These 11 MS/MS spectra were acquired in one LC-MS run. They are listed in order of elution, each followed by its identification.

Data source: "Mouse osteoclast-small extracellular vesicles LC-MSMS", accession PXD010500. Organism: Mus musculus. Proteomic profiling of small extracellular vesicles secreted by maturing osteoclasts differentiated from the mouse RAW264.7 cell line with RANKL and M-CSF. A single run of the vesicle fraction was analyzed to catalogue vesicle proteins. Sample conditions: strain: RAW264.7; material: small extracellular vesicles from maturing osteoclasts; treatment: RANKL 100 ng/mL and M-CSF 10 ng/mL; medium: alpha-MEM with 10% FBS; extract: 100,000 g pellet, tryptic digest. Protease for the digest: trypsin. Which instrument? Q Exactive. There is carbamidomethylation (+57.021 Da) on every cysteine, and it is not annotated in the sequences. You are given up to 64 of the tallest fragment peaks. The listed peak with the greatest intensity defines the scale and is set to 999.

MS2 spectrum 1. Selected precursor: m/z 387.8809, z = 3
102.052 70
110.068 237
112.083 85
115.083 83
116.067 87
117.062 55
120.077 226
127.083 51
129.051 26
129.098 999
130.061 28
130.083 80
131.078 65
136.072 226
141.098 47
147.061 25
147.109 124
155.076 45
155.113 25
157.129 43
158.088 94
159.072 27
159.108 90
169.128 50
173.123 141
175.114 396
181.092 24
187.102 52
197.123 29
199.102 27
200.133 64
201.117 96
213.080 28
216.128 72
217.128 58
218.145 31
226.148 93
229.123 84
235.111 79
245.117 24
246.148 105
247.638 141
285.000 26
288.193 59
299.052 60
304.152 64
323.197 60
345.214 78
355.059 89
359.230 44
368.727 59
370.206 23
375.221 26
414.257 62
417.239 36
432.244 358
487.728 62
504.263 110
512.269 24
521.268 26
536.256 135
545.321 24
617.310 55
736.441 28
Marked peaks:
245.12,b4++
432.24,y3
545.32,y4
617.31,b5
Suggested sequence: NAM[Oxidation]RKLWAR, probability 0.85
Calculated monoisotopic mass: 1160.6237 Da
Backbone bonds with an ion: 3 of 8

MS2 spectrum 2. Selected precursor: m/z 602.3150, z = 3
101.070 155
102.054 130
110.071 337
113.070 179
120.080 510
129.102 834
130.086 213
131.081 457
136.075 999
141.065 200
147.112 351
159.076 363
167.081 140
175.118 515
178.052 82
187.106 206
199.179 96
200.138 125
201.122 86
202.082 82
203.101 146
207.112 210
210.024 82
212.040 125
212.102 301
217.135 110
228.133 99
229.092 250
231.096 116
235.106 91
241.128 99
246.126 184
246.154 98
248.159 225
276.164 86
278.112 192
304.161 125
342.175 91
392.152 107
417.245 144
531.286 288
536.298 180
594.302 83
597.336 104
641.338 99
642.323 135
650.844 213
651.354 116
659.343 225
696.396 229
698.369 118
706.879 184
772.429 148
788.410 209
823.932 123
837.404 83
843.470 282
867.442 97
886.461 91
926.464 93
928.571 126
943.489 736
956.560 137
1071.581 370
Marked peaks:
101.07,imm(Q)
102.05,imm(E)
131.08,a2
136.08,imm(Y)
141.07,b2-H2O
159.08,b2
175.12,y1
200.14,int(NL-CO)
207.11,int(AY-CO)
212.10,b3-H2O
228.13,int(NL)
229.09,int(NN)
235.11,int(AY)
278.11,int(YN)
304.16,y2
342.18,int(NNL)
392.15,int(YNN)
417.25,y3
531.29,y4
536.30,y9++
641.34,y5-H2O
642.32,y5-NH3
659.34,y5
698.37,y12-NH3++
706.88,y12++
772.43,y6
788.41,y13++
823.93,y14++
867.44,y15++
886.46,y7
926.46,y8-NH3
943.49,y8
1071.58,y9
Suggested sequence: ASAYNNLKGNLQNLER, probability 0.99
Calculated monoisotopic mass: 1803.9228 Da
Backbone bonds with an ion: 13 of 15
Protein: V-type proton ATPase subunit C 1 (Atp6v1c1, Q9Z1G3)
Position in protein: 140-155

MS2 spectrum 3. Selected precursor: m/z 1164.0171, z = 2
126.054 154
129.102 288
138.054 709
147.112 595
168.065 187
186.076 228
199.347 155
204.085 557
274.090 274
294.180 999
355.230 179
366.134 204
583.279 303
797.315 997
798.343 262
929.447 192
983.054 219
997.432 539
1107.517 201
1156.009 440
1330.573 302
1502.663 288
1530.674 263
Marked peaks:
129.10,y1-H2O
147.11,y1
294.18,y2
583.28,b5
797.32,y7
997.43,y9
1330.57,b11
1530.67,b13
Suggested sequence: DRVPDSCCINITVGCGNDFK, probability 0.90
Calculated monoisotopic mass: 2326.0140 Da
Backbone bonds with an ion: 5 of 19
Protein: CD63 antigen (Cd63, P41731)
Position in protein: 163-182

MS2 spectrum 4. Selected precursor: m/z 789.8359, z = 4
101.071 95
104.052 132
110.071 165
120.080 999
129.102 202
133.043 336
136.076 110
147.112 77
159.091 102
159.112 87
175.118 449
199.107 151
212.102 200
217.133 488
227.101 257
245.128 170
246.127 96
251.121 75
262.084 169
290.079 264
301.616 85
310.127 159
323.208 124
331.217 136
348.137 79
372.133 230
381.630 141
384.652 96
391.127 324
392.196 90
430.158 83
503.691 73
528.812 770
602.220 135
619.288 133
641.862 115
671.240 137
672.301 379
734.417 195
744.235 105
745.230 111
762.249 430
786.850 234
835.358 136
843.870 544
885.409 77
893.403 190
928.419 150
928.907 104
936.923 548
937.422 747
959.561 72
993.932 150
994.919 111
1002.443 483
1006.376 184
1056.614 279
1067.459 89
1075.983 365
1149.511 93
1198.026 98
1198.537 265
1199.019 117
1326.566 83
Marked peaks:
101.07,imm(Q)
104.05,imm(M)
110.07,imm(H)
120.08,imm(F)
133.04,a1
175.12,y1
199.11,int(TP)
212.10,int(PN)
217.13,int(PF-CO)
245.13,int(PF)
262.08,a2
290.08,b2
331.22,y2
372.13,int(PNC)
391.13,b3
392.20,int(PFF)
602.22,b5
672.30,y10++
744.24,b6-H2O
745.23,b6-NH3
762.25,b6
786.85,y12++
835.36,y13-NH3++
843.87,y13++
893.40,y14++
928.42,y15-NH3++
936.92,y15++
937.42,y15++ 13C
993.93,y16-NH3++
1002.44,y16++
1006.38,b8
1067.46,y17-NH3++
1075.98,y17++
1149.51,y18++
1198.03,y19++
1198.54,y19++ 13C
1326.57,y10-NH3
Suggested sequence: CETPNCPFFMSVNTQPLCHECSERR, probability 0.99
Calculated monoisotopic mass: 3155.3140 Da
Backbone bonds with an ion: 14 of 24
Protein: Tumor necrosis factor alpha-induced protein 3 (Tnfaip3, Q60769)
Position in protein: 387-411

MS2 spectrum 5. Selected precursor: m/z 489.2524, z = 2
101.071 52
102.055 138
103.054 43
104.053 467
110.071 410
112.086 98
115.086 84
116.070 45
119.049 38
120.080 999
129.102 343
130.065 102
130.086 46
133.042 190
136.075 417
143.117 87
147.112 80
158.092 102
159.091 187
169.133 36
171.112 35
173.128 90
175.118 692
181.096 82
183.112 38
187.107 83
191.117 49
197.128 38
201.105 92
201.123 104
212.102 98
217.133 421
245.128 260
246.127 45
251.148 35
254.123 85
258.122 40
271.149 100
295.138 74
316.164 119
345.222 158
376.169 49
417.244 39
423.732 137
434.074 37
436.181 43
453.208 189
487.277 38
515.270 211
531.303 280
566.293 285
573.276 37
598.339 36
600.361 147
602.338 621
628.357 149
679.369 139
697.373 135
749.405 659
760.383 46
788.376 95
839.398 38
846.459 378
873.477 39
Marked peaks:
104.05,imm(M)
112.09,imm(R-NH3)
120.08,imm(F)
143.12,int(AV-CO)
158.09,y1-NH3
159.09,imm(W)
171.11,int(AV)
175.12,y1
201.11,a2
217.13,int(PF-CO)
245.13,int(PF)
258.12,int(AW)
316.16,int(PFA)
345.22,y3
376.17,b3
423.73,y7++
531.30,y4
573.28,int(PFAWA)
602.34,y5
749.41,y6
846.46,y7
Suggested sequence: MPFAWAVR, probability 0.90
Calculated monoisotopic mass: 976.4953 Da
Backbone bonds with an ion: 6 of 7
Protein: Dedicator of cytokinesis protein 10 (Dock10, Q8BZN6)
Position in protein: 555-562

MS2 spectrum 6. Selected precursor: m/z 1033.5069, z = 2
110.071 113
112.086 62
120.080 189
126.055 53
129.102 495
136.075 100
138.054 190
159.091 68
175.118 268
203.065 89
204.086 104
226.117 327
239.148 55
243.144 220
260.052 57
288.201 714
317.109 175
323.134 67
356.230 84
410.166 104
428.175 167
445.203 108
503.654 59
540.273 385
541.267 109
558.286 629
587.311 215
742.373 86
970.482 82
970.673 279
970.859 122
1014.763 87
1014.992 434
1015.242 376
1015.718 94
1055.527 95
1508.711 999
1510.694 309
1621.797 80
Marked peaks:
112.09,imm(R-NH3)
136.08,imm(Y)
175.12,y1
203.07,b2
243.14,int(NK)
288.20,y2
317.11,b3
356.23,int(NKL)
428.18,b4-NH3
445.20,b4
540.27,b5-H2O
558.29,b5
587.31,y5
1508.71,y13
1621.80,y14
Suggested sequence: SDNKLPTGICYVMPSDLR, probability 0.90
Calculated monoisotopic mass: 2064.9972 Da
Backbone bonds with an ion: 7 of 17
Protein: Integrin alpha-4 (Itga4, Q00651)
Position in protein: 163-180

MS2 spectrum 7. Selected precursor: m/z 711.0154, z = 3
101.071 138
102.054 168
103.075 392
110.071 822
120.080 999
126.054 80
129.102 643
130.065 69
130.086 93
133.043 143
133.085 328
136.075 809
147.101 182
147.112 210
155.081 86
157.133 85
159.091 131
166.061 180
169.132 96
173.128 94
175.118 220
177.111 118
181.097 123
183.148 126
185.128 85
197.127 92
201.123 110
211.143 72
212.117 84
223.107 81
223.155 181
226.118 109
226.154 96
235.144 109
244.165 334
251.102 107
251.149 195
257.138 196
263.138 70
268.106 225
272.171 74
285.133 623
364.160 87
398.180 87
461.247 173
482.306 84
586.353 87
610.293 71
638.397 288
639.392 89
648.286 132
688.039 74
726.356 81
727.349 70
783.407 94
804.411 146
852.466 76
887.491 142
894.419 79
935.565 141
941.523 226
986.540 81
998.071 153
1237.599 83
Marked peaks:
101.07,imm(Q)
102.05,imm(E)
110.07,imm(H)
120.08,imm(F)
129.10,y1-H2O
130.09,y1-NH3
133.04,imm(C(cam))
147.11,y1
226.15,y2-H2O
244.17,y2
257.14,a2
285.13,b2
364.16,int(HPE)
398.18,b6++
586.35,y5
610.29,y10-H2O++
648.29,b5
894.42,b7
1237.60,y10
Suggested sequence: FHPEHFVCAFCLTQLPK, probability 0.90
Calculated monoisotopic mass: 2130.0179 Da
Backbone bonds with an ion: 7 of 16
Protein: Leupaxin (Lpxn, Q99N69)
Position in protein: 348-364

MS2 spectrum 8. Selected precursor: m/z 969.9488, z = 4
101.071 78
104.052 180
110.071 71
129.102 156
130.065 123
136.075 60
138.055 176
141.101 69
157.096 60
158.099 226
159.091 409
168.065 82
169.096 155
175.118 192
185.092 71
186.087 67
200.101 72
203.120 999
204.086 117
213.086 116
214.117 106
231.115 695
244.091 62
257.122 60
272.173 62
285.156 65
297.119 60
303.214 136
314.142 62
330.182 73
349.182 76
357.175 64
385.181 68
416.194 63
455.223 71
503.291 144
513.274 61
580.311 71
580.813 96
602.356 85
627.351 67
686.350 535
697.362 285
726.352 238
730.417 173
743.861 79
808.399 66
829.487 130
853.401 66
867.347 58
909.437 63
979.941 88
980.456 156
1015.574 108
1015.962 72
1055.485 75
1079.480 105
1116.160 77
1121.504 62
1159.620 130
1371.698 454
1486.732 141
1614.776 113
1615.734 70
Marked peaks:
101.07,imm(Q)
104.05,imm(M)
110.07,imm(H)
129.10,int(VG-CO)
136.08,imm(Y)
157.10,int(VG)
159.09,imm(W)
175.12,y1
185.09,int(DP-CO)
186.09,int(GGA)
200.10,int(AQ)
203.12,a2
213.09,int(DP)
214.12,int(VGG)
231.12,b2
244.09,int(QD)
257.12,int(GAQ)
285.16,int(VGGA)
303.21,y2
314.14,int(GGAQ)
330.18,b3
357.18,int(IQD)
503.29,y4
580.31,y10++
580.81,y10++ 13C
602.36,y5
686.35,y12++
730.42,y6
743.86,y13++
829.49,y7
1015.57,y8
1121.50,y30+++
1159.62,y10
1371.70,y12
1486.73,y13
1614.78,y14
Suggested sequence: MVVGGAQAGDSGTYHCTAAEWIQDPDGSWVQVAEKR, probability 0.90
Calculated monoisotopic mass: 3875.7632 Da
Backbone bonds with an ion: 14 of 35
Protein: Immunoglobulin superfamily member 8 (Igsf8, Q8R366)
Position in protein: 253-288

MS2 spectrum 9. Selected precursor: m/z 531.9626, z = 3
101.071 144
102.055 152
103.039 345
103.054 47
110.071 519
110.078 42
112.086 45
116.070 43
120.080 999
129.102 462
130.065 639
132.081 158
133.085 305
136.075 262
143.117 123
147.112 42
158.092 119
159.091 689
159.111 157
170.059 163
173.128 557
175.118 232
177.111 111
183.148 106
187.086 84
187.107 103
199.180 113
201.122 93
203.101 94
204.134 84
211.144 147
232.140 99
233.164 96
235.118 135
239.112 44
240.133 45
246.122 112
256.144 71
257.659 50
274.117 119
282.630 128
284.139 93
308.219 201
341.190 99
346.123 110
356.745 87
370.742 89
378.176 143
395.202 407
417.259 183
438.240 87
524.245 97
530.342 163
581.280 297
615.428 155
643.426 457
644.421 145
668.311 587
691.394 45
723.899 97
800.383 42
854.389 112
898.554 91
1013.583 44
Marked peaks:
112.09,imm(R-NH3)
120.08,imm(F)
136.08,imm(Y)
158.09,y1-NH3
159.09,imm(W)
175.12,y1
183.15,int(LP-CO)
211.14,int(LP)
232.14,y2
233.16,a2
246.12,int(WS-CO)
256.14,int(PW-CO)
274.12,int(WS)
282.63,y4-NH3++
284.14,int(PW)
370.74,b6++
378.18,y3-NH3
395.20,y3
417.26,b3
530.34,b4
581.28,y4
615.43,a5
643.43,b5
668.31,y5
723.90,y11++
854.39,y6
1013.58,b8
Suggested sequence: FIRILPWSWYGR, probability 0.99
Calculated monoisotopic mass: 1592.8616 Da
Backbone bonds with an ion: 10 of 11
Protein: EGF-like repeat and discoidin I-like domain-containing protein 3 (Edil3, O35474)
Position in protein: 455-466

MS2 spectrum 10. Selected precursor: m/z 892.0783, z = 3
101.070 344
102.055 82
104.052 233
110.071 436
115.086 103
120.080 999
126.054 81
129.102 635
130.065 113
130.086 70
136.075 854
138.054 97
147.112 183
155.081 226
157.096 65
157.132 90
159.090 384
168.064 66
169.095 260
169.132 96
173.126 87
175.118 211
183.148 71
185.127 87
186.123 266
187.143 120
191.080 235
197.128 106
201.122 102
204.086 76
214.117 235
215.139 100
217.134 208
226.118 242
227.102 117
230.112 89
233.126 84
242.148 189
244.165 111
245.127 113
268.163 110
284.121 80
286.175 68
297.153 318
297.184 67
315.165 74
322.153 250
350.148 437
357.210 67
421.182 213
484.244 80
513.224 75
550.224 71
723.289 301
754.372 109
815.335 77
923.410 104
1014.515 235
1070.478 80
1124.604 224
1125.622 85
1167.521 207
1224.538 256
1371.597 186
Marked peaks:
101.07,imm(Q)
102.06,imm(E)
120.08,imm(F)
129.10,y1-H2O
130.07,y2-NH3++
130.09,y1-NH3
136.08,imm(Y)
147.11,y1
159.09,imm(W)
230.11,y4-NH3++
284.12,int(EPG)
322.15,a2
350.15,b2
421.18,b3
513.22,int(PGETQ)
550.22,b4
723.29,y6
815.34,b7-H2O
923.41,y8
1070.48,y9
1167.52,y10
1224.54,y11
1371.60,y12
Suggested sequence: YWAEPGETQLQFGPFSISCEAEK, probability 0.90
Calculated monoisotopic mass: 2673.2057 Da
Backbone bonds with an ion: 10 of 22
Protein: Tyrosine-protein phosphatase non-receptor type 22 (Ptpn22, P29352)
Position in protein: 142-164

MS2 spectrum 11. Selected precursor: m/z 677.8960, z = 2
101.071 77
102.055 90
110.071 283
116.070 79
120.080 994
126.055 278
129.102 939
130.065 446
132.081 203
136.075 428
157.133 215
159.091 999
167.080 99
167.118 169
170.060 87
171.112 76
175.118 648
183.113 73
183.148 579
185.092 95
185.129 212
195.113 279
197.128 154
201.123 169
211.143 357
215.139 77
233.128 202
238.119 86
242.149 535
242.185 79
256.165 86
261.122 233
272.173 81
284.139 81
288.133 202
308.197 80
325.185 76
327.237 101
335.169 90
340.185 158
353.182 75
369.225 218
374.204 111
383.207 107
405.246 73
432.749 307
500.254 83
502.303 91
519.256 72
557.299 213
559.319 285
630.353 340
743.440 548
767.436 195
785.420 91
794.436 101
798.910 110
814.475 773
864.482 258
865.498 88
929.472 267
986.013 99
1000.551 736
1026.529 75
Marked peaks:
101.07,a2
102.06,imm(E)
159.09,imm(W)
175.12,y1
242.15,b3
256.17,int(ALA)
559.32,y5
630.35,y6
743.44,y7
814.48,y8
1000.55,y9
Suggested sequence: AGLLWALAAALER, probability 0.99
Calculated monoisotopic mass: 1353.7769 Da
Backbone bonds with an ion: 7 of 12
Protein: Aldehyde dehydrogenase family 16 member A1 (Aldh16a1, Q571I9)
Position in protein: 589-601